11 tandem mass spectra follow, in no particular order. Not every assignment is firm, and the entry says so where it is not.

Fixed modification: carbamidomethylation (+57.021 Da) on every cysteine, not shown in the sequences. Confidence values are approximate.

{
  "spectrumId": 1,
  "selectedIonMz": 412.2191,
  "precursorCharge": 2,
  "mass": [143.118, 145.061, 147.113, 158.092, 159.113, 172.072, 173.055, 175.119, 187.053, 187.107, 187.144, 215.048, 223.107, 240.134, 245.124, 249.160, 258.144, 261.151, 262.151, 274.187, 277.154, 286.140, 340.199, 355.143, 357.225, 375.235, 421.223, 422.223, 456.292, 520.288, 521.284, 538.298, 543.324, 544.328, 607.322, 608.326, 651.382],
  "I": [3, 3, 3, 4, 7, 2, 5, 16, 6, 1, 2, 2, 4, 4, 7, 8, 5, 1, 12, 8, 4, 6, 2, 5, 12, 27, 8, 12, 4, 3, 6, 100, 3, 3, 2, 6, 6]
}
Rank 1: DGIYLSR (99%)
Bonds covered: 5 of 6; Source protein: 3-ketoacyl-CoA thiolase, mitochondrial (acaa-2, O45552); Protein positions: 64-70; Species: Caenorhabditis elegans
Matched peaks: 145.06: a2 | 158.09: y1-NH3 | 173.06: b2 | 175.12: y1 | 245.12: y2-NH3 | 249.16: internal IY-CO | 258.14: a3 | 262.15: y2 | 277.15: internal IY | 286.14: b3 | 357.23: y3-H2O | 375.24: y3 | 520.29: y4-H2O | 538.30: y4 | 651.38: y5

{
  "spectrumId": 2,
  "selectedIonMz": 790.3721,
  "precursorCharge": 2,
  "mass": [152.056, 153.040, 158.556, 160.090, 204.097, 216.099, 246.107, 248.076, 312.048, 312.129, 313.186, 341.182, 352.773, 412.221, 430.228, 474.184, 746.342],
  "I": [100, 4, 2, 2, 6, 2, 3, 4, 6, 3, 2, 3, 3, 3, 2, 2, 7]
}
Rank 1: QSEEEEEM[+15.9949]IRKR (60%)
Matched peaks: 216.10: b2 | 474.18: b4

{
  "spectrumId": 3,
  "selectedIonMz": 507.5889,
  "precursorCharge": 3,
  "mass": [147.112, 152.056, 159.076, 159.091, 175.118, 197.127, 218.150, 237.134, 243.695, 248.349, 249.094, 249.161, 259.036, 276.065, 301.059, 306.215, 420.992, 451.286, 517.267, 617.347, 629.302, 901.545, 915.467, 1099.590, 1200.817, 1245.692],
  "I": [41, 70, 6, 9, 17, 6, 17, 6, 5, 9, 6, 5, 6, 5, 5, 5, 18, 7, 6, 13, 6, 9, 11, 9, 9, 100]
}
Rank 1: DCSEQPRFAVLAK (90%)
Bonds covered: 4 of 12
Matched peaks: 147.11: y1 | 218.15: y2 | 276.07: b2 | 451.29: y8^2 | 901.55: y8 | 1245.69: y11

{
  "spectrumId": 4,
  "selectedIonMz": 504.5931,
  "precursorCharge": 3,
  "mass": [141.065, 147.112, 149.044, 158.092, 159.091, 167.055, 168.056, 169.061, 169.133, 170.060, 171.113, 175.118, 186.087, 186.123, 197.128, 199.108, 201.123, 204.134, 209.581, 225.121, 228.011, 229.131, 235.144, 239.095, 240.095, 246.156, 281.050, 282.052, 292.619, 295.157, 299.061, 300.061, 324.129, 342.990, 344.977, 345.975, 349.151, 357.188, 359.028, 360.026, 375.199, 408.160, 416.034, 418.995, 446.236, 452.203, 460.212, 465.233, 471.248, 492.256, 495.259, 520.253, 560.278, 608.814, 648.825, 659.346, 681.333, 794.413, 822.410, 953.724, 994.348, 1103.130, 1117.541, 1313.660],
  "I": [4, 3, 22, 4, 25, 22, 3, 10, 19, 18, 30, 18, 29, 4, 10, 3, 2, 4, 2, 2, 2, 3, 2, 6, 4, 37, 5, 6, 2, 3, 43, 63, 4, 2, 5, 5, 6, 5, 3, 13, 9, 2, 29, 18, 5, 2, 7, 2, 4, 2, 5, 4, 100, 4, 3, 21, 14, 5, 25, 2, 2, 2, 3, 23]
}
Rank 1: TPPVEGHIWYQGK (99%)
Bonds covered: 7 of 12; Source protein: Glutamine/asparagine-rich protein mdt-30 (mdt-30, P34428); Protein positions: 395-407; Species: Caenorhabditis elegans
Matched peaks: 147.11: y1 | 159.09: W immonium | 171.11: a2 | 186.12: y2-H2O | 199.11: b2 | 204.13: y2 | 495.26: y4 | 648.83: y11-NH3^2 | 681.33: y5 | 794.41: y6 | 1117.54: y9 | 1313.66: y11

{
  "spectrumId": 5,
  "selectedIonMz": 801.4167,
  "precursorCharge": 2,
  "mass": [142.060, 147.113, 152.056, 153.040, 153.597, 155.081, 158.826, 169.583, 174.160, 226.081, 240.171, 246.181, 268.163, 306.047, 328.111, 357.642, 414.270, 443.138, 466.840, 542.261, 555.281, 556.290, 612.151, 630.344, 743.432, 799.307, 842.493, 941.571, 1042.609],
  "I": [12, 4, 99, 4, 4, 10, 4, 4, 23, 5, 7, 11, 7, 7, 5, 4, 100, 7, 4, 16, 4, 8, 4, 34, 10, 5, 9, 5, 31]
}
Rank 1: EDTDVTVVIPVASEK (90%)
Bonds covered: 6 of 14; Source protein: Chondroitin sulfate synthase mig-22 (mig-22, P45895); Protein positions: 511-525; Species: Caenorhabditis elegans
Matched peaks: 147.11: y1 | 268.16: internal PVA | 328.11: b3-H2O | 443.14: b4-H2O | 630.34: y6 | 743.43: y7 | 842.49: y8 | 941.57: y9 | 1042.61: y10

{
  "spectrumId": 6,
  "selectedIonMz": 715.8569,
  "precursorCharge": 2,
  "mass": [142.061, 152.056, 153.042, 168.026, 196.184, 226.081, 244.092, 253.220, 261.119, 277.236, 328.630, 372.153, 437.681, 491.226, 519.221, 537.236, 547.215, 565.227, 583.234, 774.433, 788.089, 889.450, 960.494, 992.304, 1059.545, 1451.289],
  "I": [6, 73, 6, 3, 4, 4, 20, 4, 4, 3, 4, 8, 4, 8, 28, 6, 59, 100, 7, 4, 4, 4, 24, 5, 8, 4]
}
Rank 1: DQQVADWWAALK (90%)
Bonds covered: 5 of 11; Source protein: TspO/MBR family protein (tspo-1, C7FZU5); Protein positions: 74-85; Species: Caenorhabditis elegans
Matched peaks: 226.08: b2-H2O | 244.09: b2 | 372.15: b3 | 774.43: y6 | 889.45: y7 | 960.49: y8 | 1059.55: y9

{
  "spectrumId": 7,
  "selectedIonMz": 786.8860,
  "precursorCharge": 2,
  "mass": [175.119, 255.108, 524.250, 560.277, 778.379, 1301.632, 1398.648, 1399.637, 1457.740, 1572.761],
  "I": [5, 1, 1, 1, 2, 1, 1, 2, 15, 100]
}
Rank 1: DRIIYTSAEFSDR (90%)
Bonds covered: 4 of 12; Source protein: Uncharacterized protein C45G9.5 (C45G9.5, Q09278); Protein positions: 80-92; Species: Caenorhabditis elegans
Matched peaks: 175.12: y1 | 255.11: b2-NH3 | 524.25: y4 | 778.38: precursor-NH3^2 | 1301.63: y11 | 1398.65: b12 | 1457.74: y12 | 1572.76: precursor

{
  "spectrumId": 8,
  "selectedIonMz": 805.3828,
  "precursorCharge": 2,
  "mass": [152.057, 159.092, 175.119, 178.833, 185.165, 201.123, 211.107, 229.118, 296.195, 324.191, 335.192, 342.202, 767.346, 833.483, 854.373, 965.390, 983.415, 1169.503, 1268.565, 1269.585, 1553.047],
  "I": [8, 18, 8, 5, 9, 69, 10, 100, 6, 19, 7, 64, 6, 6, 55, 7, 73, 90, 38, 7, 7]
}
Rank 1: EVIVWESSSEESTK (99%)
Bonds covered: 7 of 13; Source protein: Cullin-associated NEDD8-dissociated protein 1 (cand-1, G5ED41); Protein positions: 947-960; Species: Caenorhabditis elegans
Matched peaks: 159.09: W immonium | 201.12: a2 | 211.11: b2-H2O | 229.12: b2 | 324.19: b3-H2O | 335.19: y3 | 342.20: b3 | 767.35: y7 | 854.37: y8 | 983.42: y9 | 1169.50: y10 | 1268.57: y11

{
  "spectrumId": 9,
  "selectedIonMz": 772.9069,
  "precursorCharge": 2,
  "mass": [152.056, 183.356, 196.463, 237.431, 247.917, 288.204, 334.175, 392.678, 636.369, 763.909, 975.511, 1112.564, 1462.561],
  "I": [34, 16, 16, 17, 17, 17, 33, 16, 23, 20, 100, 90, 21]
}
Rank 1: GLYVHTQSLEELR (90%)
Bonds covered: 4 of 12; Source protein: Piwi domain-containing protein (csr-1, H2KZD5); Protein positions: 343-355; Species: Caenorhabditis elegans
Matched peaks: 288.20: y2 | 334.18: b3 | 763.91: precursor-H2O^2 | 975.51: y8 | 1112.56: y9

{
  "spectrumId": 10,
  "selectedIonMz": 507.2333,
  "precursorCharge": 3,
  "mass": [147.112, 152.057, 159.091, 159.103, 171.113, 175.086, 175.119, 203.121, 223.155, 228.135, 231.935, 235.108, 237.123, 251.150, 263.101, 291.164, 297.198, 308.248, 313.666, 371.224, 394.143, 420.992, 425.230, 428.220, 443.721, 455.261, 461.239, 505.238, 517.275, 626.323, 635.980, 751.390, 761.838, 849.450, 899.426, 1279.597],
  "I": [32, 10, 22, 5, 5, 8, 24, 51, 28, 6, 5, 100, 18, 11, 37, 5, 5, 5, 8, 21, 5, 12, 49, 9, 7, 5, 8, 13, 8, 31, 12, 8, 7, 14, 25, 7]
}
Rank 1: DFMVQTGDPTHSGK (99%)
Bonds covered: 7 of 13; Source protein: Peptidyl-prolyl cis-trans isomerase 10 (cyn-10, P52017); Protein positions: 48-61; Species: Caenorhabditis elegans
Matched peaks: 147.11: y1 | 228.14: internal VQ | 235.11: a2 | 263.10: b2 | 291.16: y3 | 313.67: y6^2 | 394.14: b3 | 428.22: y4 | 505.24: y10-H2O^2 | 626.32: y6 | 899.43: y9

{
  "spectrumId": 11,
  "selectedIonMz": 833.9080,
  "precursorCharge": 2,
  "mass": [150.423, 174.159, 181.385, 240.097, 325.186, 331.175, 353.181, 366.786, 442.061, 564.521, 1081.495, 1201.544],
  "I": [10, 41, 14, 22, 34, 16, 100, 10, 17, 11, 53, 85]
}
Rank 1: [-17.0265]-QQLISGDQFTAAYNK (60%)
Matched peaks: 240.10: b2 | 325.19: a3 | 353.18: b3 | 1201.54: y11

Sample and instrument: Sample organism: Caenorhabditis elegans. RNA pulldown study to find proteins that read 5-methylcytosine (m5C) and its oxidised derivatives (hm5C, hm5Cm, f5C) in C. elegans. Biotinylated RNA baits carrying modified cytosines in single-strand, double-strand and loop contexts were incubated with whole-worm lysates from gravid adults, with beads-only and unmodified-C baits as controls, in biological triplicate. Digest: trypsin. Acquisition instrument: Q Exactive. The software merged each recognised isotope cluster into one peak at charge 1.